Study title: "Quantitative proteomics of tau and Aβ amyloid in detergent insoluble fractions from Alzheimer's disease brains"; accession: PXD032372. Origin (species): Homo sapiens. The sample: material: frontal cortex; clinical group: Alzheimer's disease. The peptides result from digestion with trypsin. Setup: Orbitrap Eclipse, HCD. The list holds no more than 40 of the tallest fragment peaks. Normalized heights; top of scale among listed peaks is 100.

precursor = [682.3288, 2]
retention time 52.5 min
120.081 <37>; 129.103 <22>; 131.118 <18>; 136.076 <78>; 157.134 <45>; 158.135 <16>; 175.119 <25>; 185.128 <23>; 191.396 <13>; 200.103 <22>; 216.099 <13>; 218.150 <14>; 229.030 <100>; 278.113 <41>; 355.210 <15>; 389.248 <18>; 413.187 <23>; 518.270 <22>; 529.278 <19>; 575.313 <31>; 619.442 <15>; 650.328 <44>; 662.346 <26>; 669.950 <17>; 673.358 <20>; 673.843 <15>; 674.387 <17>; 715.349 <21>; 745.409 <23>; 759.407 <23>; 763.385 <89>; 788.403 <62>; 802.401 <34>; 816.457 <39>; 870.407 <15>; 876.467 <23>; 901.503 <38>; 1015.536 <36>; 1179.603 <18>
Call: M[Oxidation]PNEITSADTIR (secure)
Modified residues: oxidation on M1; Calculated mass: 1362.6449 Da; Precursor error: -1.4 ppm; Explained intensity: 22%; Species: Homo sapiens; Observed mass: 1362.643 Da
Ions assigned:
mz,ion
175.119,y1
389.248,y3
575.313,y5
662.346,y6
763.385,y7
876.467,y8
650.328,parent-CH4SO++